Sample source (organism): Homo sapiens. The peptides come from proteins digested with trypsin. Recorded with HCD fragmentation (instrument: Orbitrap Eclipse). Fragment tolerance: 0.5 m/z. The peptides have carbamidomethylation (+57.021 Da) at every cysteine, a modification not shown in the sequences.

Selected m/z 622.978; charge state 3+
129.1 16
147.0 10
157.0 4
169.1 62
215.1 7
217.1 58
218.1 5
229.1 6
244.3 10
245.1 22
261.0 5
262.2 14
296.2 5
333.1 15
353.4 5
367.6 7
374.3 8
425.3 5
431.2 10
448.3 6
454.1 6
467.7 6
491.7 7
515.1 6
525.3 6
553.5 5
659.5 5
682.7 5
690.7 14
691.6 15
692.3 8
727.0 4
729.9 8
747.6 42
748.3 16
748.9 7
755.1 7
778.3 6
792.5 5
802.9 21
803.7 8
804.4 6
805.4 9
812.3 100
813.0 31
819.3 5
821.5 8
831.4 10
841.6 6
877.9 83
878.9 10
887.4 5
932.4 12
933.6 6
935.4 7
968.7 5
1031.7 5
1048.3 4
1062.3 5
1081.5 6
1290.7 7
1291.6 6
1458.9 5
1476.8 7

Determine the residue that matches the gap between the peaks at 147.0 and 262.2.
A residue mass of 115.0, that of aspartate (D), matches the observed gap of 115.2.

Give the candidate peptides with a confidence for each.
LMELYERLEELDADK
ID confidence: secure, 99%
Could also be: -

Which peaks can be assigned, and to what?
- y1, 147.0
- y2, 262.2
- y3, 333.1
- y4, 448.3
- y7, 819.3
- y8, 932.4
- y11 2+, 690.7
- y12 2+, 747.6
- y13 2+, 812.3
- y14 2+, 877.9
- b2, 245.1
- b3, 374.3
- b7, 935.4
- y1-H2O, 129.1
- y4-NH3, 431.2
- y13-H2O 2+, 802.9
- a2, 217.1
- b4 2+ or y2-H2O, 244.3
- y8 13C, 933.6

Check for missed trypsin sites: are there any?
1 missed: after R7.